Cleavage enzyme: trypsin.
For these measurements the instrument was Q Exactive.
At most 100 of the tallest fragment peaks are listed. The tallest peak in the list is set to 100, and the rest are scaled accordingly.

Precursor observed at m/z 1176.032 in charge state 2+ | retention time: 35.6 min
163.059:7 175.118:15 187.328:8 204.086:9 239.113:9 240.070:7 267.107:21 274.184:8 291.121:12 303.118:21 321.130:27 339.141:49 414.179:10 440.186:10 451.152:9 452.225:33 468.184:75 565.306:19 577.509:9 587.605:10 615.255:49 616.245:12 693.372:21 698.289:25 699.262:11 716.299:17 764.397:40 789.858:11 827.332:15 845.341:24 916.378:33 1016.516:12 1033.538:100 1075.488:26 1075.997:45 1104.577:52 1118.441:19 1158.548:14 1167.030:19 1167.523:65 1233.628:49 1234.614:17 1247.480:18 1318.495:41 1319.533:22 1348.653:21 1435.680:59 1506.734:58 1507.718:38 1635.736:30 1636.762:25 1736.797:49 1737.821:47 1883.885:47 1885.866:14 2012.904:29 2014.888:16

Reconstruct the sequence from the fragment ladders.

The precursor ion (m/z 1176.032, charge 2+) has a neutral mass of 2350.049 Da.

The y ladder begins at 19.018 (water plus a proton) and is read from the C-terminus:
y1 175.118: +156.100 = R
y3 452.225: +277.107 = a gap that may be C(+45.99) + K, or N + Y (this step gives no order)
y4 565.306: +113.081 = L/I
y5 693.372: +128.066 = Q
y6 764.397: +71.025 = A
y ion 1033.538: +269.141 = residues not identified by this step
y ion 1104.577: +71.039 = A
y ion 1233.628: +129.051 = E
y ion 1348.653: +115.025 = D
y ion 1435.680: +87.027 = S
y ion 1506.734: +71.054 = A
y ion 1883.885: +377.151 = residues not identified by this step
The whole peptide (MH+) lies 467.17 above the last y ion, matching residues not identified by this step

The b-ion series, read from the N-terminus, with a start of 1.007 (one proton):
b ion 339.141: +338.134 = residues not identified by this step
b ion 468.184: +129.043 = E
b ion 615.255: +147.071 = F
b ion 716.299: +101.044 = T
b ion 845.341: +129.042 = E
b ion 916.378: +71.037 = A
b ion 1118.441: +202.063 = a gap that may be A + M, or D + S (this step gives no order)
b ion 1247.480: +129.039 = E

The steps fix {338.134}EFTEASDEA{269.141}AQL{277.107}R, where a mass stands for residues that they leave open. L = Leu or Ile.

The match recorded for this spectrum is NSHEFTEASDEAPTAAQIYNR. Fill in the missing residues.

338.134 = NSH (calculated 338.134)
269.141 = PTA (calculated 269.138)
277.107 = YN (calculated 277.106)
The whole peptide comes to 2350.046 Da, against 2350.049 measured.

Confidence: very strong, 99%
Assigned peaks:
1033.54,y9
468.18,b4
1167.52,p-17^2+
1435.68,y13
1506.73,y14
1104.58,y10
1233.63,y11
1736.80,y16
615.26,b5
339.14,b3
1883.89,y17
1076.00,y19^2+ iso1
1318.50,b12
764.40,y6
452.23,y3
916.38,b8
1635.74,y15
2012.90,y18
321.13,b3-18
1075.49,y19^2+
698.29,b6-18
845.34,b7
1348.65,y12
693.37,y5
267.11,int. HE
1167.03,p-18^2+
1118.44,b10
565.31,y4
1247.48,b11
716.30,b6
175.12,y1
827.33,b7-18
1016.52,y9-17
699.26,b6-17
440.19,a4
414.18,int. HEF
451.15,b4-17
239.11,int. HE-28